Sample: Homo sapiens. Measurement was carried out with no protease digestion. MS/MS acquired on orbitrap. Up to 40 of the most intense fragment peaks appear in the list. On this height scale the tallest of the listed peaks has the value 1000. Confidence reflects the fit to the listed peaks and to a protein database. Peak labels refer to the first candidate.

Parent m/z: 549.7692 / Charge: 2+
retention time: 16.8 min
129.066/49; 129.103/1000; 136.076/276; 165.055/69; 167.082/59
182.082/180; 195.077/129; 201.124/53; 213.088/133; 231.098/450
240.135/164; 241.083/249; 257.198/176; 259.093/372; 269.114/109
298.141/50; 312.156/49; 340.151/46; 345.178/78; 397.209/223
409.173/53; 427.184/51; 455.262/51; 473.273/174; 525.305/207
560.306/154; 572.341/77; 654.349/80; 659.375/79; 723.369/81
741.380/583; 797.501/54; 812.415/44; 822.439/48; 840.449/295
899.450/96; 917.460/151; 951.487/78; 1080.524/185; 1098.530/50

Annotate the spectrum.
741.38: y6
231.10: a2
259.09: b2
840.45: y7
136.08: Y immonium
241.08: b2-H2O
397.21: y3
525.31: y4
182.08: y1
257.20: internal KK
473.27: internal SEKK
917.46: b8
269.11: y2
899.45: b8-H2O
723.37: y6-H2O
654.35: y5
951.49: y8-H2O
345.18: internal SEK
427.18: b4-H2O
1098.53: p
822.44: y7-H2O
340.15: b3-H2O
812.42: b7-H2O

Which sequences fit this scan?
* EEVSEKKSY (prob. 0.99)

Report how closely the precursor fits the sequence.
From the calculated m/z, 549.7693, an error of -0.2 ppm follows.